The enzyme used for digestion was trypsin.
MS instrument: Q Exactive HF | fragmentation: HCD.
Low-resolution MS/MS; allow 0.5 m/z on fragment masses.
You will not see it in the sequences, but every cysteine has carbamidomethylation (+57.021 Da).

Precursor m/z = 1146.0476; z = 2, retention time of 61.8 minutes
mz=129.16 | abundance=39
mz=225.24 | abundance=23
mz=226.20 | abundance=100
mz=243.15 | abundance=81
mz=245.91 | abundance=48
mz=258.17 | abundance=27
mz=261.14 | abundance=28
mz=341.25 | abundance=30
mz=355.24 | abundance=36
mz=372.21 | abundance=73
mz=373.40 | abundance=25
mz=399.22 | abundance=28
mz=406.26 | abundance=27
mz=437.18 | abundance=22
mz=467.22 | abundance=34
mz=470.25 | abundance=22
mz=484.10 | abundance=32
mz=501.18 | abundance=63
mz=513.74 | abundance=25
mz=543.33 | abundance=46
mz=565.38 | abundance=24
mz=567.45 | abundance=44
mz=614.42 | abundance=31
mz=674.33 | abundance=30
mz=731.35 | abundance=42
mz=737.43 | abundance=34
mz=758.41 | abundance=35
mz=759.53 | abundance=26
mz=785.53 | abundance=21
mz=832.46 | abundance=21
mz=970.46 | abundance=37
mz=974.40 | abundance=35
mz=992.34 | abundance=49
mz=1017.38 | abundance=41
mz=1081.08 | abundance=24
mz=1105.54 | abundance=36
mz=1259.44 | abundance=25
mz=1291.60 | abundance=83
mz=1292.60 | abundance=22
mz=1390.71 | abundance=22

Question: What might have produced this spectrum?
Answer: NQEELSSLVWICTSTHSATK (0.99)

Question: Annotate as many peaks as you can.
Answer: 406.26 (y_4+); 543.33 (y_5+); 731.35 (y_7+); 832.46 (y_8+); 992.34 (y_9+); 1105.54 (y_10+); 1291.60 (y_11+); 1390.71 (y_12+); 243.15 (b_2+); 372.21 (b_3+); 501.18 (b_4+); 614.42 (b_5+); 129.16 (y_1-H2O+); 974.40 (y_9-H2O+); 225.24 (b_2-H2O+); 484.10 (b_4-NH3+); 373.40 (b_3+ M+1); 1292.60 (y_11+ M+1)